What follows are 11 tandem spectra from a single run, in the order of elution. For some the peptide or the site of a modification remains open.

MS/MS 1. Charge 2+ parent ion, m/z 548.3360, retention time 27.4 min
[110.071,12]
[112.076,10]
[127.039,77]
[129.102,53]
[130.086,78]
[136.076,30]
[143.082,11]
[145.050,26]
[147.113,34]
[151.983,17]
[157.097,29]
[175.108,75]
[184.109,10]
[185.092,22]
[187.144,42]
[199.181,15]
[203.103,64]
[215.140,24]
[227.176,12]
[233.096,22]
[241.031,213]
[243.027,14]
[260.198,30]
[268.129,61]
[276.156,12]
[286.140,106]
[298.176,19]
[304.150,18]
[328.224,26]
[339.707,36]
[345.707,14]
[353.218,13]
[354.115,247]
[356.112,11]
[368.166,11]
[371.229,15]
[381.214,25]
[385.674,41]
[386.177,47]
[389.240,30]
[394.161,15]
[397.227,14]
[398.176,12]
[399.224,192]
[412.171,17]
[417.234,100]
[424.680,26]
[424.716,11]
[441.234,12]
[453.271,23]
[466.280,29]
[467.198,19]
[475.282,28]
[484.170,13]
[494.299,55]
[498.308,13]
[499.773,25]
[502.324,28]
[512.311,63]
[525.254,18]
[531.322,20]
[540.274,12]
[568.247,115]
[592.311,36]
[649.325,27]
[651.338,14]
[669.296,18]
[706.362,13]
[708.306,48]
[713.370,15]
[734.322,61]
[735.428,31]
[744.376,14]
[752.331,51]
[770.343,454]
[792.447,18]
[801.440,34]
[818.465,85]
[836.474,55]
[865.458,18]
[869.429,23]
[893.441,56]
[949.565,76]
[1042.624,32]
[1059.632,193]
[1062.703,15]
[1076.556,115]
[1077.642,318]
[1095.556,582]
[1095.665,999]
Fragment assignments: -
Top hit: unidentified

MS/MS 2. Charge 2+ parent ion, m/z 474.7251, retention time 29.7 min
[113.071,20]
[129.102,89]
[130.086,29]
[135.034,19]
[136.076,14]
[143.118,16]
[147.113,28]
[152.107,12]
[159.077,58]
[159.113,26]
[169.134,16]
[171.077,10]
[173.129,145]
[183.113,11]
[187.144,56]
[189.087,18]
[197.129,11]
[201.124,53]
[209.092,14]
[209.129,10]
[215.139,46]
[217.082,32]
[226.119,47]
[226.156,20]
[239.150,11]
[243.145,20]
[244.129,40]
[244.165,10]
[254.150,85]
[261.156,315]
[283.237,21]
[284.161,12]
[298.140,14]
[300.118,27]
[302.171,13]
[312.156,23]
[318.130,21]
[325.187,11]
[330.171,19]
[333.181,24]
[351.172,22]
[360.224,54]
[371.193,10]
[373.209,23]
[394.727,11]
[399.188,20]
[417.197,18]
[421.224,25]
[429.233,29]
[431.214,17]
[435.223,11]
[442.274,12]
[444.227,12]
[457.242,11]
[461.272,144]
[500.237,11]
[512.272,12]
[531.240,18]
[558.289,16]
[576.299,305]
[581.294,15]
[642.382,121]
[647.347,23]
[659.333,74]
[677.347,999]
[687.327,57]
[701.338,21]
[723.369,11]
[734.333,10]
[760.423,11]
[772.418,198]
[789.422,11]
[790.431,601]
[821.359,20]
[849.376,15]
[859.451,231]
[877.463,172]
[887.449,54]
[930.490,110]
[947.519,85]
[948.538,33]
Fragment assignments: -
Top hit: unknown
Several fragments fit a peptide of similar m/z: ASLTDTVNK (2+), giving y1 147.113, b2 159.077, y2 261.156, y3 360.224, b4 373.209, y4 461.272, y5 576.299, y6 677.347, y7 790.431, y8 877.463

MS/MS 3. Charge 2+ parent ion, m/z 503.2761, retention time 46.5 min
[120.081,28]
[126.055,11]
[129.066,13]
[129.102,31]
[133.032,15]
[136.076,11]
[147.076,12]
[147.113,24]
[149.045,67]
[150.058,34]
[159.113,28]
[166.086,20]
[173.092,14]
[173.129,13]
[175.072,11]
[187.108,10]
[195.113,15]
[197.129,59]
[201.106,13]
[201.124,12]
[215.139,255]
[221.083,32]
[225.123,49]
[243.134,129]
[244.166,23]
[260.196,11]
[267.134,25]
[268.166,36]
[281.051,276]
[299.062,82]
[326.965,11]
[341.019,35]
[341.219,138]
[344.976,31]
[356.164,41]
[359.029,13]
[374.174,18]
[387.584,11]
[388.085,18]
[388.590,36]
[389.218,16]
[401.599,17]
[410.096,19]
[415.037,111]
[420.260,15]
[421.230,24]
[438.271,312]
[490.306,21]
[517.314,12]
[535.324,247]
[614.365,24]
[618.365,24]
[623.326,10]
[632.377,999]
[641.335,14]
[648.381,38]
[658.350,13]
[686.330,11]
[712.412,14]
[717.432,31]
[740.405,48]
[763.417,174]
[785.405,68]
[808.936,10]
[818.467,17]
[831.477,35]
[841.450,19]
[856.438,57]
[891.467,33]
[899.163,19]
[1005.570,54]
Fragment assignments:
mz,ion
147.113,y1 +K
244.166,y2 +P
341.219,y3 +P
438.271,y4 +P
535.324,y5 +P
268.166,y5^2
632.377,y6 +P
763.417,y7 +M
243.134,b2 +EL
374.174,b3 +M
129.102,y1-18
420.260,y4-18
225.123,b2-18
356.164,b3-18
215.139,a2
195.113,internal-PP
389.218,internal-PPPP
Top hit: ELMPPPPPK - very high, 98%
Theoretical neutral mass: 1004.5365 Da; Bond coverage: 7 of 8; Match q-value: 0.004; Order not shown by the fragments: E1-L2

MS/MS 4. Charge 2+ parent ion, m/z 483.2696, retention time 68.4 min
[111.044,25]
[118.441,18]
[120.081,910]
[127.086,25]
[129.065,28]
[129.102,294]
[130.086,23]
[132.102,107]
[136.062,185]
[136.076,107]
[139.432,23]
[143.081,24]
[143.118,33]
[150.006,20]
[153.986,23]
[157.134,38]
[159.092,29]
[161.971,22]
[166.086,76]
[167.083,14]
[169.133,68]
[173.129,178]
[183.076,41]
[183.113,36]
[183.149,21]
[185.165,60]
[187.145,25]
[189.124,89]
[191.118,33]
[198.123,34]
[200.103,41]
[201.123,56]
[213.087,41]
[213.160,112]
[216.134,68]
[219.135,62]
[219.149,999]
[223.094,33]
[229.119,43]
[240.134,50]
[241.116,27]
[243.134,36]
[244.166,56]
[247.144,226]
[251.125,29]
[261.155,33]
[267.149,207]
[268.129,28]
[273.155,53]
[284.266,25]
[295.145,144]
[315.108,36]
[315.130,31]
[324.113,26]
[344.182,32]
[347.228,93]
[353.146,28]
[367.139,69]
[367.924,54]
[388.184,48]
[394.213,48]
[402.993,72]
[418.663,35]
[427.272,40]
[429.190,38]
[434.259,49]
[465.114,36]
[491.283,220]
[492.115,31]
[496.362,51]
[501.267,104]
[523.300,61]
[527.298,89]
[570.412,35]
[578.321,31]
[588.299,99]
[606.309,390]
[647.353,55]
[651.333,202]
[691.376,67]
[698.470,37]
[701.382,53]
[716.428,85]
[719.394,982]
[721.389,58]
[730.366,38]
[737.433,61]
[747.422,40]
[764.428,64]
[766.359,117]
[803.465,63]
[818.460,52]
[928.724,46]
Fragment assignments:
mz,ion
132.102,y1 +L
219.135,y2 +S
347.228,y3 +K
434.259,y4 +S
491.283,y5 +G
606.309,y6 +D
719.394,y7 +I
818.460,y8 +V
247.144,b2 +FV
201.123,y2-18
588.299,y6-18
295.145,y6-17^2
701.382,y7-18
219.149,a2
185.165,internal-VI-28
198.123,internal-SK-18
213.160,internal-VI
216.134,internal-SK
229.119,internal-ID
273.155,internal-GSK
388.184,internal-DGSK
120.081,immonium F
Top hit: FVIDGSKSL - very high, 99%
Theoretical neutral mass: 964.5229 Da; Bond coverage: 8 of 8; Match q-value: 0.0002; Order not shown by the fragments: none

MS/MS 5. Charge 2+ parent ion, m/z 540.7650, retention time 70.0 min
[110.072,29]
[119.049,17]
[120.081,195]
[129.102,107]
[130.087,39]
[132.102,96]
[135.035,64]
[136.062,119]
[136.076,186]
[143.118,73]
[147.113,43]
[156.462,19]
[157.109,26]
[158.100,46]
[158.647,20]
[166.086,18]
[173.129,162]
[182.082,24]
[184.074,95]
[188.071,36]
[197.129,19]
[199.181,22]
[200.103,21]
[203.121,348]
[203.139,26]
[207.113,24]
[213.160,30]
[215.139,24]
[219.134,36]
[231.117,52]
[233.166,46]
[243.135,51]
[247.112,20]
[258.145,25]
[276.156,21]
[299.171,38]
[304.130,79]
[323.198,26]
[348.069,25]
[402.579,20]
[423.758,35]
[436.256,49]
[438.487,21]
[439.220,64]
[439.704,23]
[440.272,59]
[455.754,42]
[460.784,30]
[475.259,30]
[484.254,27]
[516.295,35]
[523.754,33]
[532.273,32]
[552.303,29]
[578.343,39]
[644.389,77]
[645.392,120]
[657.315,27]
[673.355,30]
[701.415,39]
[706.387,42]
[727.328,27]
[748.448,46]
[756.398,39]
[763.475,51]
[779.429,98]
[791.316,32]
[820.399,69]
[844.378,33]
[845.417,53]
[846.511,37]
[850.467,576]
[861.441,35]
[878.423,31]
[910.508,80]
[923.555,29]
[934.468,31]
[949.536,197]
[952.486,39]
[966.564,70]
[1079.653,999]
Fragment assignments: -
Top hit: unidentified
Several fragments fit a peptide of similar m/z: MVANLLYEK (2+), giving y1 147.113, b2 231.117, y2 276.156, y3 439.220, y4 552.303, y6 779.429, y7 850.467, b8 934.468, y8 949.536

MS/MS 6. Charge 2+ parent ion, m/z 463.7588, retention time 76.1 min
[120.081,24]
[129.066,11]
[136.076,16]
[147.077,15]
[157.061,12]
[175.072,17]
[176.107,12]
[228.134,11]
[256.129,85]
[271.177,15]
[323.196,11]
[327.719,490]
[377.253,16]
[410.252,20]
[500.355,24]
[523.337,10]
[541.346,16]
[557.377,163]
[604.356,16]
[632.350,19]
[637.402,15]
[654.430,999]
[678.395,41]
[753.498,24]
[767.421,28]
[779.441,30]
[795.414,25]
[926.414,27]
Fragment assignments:
mz,ion
678.395,y6
779.441,y7 +T
632.350,b6
795.414,b7 +Y
604.356,y5-17
767.421,a7
120.081,immonium F
136.076,immonium Y
Top hit: FTGRGLYL - high, 90%
Theoretical neutral mass: 925.5022 Da; Bond coverage: 4 of 7; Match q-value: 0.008; Order not shown by the fragments: G3-L6

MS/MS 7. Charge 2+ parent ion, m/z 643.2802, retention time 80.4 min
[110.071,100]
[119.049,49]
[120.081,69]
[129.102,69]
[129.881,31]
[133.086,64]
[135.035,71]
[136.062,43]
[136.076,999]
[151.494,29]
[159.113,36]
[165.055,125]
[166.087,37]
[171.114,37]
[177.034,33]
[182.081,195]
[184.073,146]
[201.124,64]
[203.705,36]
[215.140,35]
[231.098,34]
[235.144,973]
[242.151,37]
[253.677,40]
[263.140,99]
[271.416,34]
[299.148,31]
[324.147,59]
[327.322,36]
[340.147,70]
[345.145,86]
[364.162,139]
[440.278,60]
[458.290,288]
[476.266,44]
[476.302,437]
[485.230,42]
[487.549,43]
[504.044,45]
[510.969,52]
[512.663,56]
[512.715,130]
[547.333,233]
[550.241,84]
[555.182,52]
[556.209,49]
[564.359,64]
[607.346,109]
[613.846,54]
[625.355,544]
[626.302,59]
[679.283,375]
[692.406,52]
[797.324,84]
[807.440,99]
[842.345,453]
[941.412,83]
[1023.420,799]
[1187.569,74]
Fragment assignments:
mz,ion
182.081,y1 +Y
345.145,y2 +Y
797.324,y5 +HWE
1023.420,y7 +PE
263.140,b2 +YV
626.302,b5 +PEH
941.412,b7 +WE
235.144,a2
324.147,internal-HW
364.162,internal-PEH
550.241,internal-PEHW
679.283,internal-PEHWE
842.345,internal-PEHWEY
110.071,immonium H
136.076,immonium Y
Top hit: YVPEHWEYY - very high, 99%
Theoretical neutral mass: 1284.5451 Da; Bond coverage: 5 of 8; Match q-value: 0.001; Order not shown by the fragments: Y1-V2, P3-E4, W6-E7

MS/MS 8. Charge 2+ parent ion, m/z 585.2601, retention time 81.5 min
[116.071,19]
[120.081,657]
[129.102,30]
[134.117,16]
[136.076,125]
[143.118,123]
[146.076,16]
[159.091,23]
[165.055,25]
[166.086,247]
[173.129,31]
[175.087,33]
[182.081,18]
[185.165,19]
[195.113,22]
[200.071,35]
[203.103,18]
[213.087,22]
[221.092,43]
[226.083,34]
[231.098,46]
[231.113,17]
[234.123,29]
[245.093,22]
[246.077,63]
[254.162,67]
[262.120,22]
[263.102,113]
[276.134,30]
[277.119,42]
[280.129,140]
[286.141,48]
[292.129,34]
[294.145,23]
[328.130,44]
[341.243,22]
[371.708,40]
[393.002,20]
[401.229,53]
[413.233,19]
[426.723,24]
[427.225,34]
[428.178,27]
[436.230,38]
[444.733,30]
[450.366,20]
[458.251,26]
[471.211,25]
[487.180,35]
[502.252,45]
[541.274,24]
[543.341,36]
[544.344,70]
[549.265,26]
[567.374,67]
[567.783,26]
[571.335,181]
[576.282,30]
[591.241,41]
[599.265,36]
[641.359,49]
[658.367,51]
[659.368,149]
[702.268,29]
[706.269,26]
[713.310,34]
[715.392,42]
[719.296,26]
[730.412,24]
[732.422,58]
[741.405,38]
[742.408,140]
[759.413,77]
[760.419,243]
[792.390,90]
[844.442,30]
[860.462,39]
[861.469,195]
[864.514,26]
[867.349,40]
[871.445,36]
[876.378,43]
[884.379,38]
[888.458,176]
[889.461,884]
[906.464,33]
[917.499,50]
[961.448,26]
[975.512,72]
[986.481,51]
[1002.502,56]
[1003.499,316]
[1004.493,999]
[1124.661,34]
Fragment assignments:
mz,ion
166.086,y1 +F
294.145,y2 +Q
884.379,y7
286.141,b3 +GLD
599.265,b6 +PDT
713.310,b7 +N
876.378,b8 +Y
276.134,y2-18
277.119,y2-17
867.349,y7-17
143.118,a2
120.081,immonium F
136.076,immonium Y
Top hit: GLDPDTNYQF - high, 85%; other - very low, 15%
Theoretical neutral mass: 1168.5037 Da; Bond coverage: 5 of 9; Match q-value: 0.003; Order not shown by the fragments: G1-D3, P4-T6
Probably mixed in: RPFGLSTENF (2+), giving b2 254.162, y2 280.129, b3 401.229, b4 458.251, b5 571.335, b6 658.367, b7 759.413, b8 888.458, b9 1002.502

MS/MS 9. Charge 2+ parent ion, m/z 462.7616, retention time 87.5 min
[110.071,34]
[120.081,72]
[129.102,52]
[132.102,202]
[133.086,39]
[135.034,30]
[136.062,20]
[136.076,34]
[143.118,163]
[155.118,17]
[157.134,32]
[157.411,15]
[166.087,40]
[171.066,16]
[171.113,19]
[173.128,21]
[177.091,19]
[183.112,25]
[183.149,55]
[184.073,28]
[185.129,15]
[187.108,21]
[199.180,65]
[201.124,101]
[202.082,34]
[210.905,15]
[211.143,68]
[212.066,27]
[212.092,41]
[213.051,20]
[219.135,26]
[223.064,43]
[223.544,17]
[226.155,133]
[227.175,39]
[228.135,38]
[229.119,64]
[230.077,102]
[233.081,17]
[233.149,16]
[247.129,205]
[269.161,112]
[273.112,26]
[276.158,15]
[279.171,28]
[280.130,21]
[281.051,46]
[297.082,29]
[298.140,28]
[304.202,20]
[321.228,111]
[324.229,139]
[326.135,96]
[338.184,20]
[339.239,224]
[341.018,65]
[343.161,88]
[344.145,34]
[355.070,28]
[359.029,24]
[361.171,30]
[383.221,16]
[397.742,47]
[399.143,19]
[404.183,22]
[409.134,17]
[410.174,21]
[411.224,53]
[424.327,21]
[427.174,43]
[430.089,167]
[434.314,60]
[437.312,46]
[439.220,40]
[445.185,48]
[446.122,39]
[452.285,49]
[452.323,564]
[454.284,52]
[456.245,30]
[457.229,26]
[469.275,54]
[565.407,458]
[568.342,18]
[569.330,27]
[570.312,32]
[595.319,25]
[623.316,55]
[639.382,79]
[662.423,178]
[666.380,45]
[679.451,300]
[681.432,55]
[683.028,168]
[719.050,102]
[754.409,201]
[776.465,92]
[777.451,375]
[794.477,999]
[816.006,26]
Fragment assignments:
mz,ion
132.102,y1 +L
269.161,y2 +H
469.275,y4 +SL
639.382,y6 +GI
754.409,y7 +D
171.113,b2 +AV
343.161,b4 +DG
456.245,b5 +I
143.118,a2
110.071,immonium H
Top hit: AVDGISLHL - moderate, 70%; LDNILSHI - very low, 10%; DGIGLLSHI - very low, 5%; other - very low, 15%
More than one sequence is compatible with the scan.
Probably mixed in: KPLLINDL (2+), giving b2 226.155, y2 247.129, b3 339.239, y3 361.171, b4 452.323, b5 565.407, b6 679.451, b7 794.477

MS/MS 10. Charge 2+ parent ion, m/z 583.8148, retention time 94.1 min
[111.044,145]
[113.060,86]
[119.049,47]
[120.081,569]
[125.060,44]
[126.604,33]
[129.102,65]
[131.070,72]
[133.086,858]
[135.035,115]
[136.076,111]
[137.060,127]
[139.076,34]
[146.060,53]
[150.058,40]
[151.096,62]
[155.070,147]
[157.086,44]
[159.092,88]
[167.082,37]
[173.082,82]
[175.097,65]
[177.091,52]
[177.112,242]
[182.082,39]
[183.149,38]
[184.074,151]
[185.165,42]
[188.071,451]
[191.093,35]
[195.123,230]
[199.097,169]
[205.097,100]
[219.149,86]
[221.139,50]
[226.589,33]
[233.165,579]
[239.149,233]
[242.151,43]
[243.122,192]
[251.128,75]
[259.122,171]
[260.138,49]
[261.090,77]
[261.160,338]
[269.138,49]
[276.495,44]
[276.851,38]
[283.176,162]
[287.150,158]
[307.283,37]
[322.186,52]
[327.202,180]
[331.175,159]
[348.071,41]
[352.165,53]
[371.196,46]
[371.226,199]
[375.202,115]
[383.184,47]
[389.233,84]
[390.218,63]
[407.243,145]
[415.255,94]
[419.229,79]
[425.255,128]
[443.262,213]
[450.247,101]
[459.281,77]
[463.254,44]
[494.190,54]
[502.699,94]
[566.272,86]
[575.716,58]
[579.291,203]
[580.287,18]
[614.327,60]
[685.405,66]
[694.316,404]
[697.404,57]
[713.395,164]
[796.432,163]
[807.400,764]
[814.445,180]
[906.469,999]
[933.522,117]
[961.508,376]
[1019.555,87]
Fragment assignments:
mz,ion
322.186,y2 +RF
450.247,y3 +Q
579.291,y4 +E
694.316,y5 +D
807.400,y6 +L
906.469,y7 +V
1019.555,y8 +L
261.160,b2 +FL
233.165,a2
120.081,immonium F
Top hit: FLVLDEQRF - very high, 99%
Theoretical neutral mass: 1165.6132 Da; Bond coverage: 7 of 8; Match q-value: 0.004; Order not shown by the fragments: R8-F9

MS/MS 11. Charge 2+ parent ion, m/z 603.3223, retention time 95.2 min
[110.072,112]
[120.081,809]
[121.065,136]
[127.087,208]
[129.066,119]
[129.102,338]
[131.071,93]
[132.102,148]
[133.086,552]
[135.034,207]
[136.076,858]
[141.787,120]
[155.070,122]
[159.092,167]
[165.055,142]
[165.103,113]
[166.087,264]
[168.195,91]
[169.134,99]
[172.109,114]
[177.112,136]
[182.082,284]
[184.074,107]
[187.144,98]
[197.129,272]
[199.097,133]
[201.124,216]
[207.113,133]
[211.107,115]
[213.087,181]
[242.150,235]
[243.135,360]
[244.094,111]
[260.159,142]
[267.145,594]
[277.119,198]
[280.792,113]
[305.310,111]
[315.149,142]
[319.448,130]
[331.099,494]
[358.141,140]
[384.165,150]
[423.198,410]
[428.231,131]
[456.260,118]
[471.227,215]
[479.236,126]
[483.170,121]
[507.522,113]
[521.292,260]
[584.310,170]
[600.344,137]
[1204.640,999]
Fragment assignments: -
Top hit: unidentified

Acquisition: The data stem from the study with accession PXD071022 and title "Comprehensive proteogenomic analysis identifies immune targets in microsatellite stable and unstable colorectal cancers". Taxonomy: Homo sapiens. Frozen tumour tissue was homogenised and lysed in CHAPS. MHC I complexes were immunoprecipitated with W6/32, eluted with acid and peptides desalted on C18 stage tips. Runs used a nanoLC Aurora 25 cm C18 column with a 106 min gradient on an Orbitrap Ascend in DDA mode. Conditions of this sample: material: primary tumor tissue (colon); clinical group: gastrointestinal stromal tumor; extract: HLA class I peptides (W6/32 immunoprecipitation). There was no protease digestion in this experiment. The mass spectrometer was Orbitrap Ascend.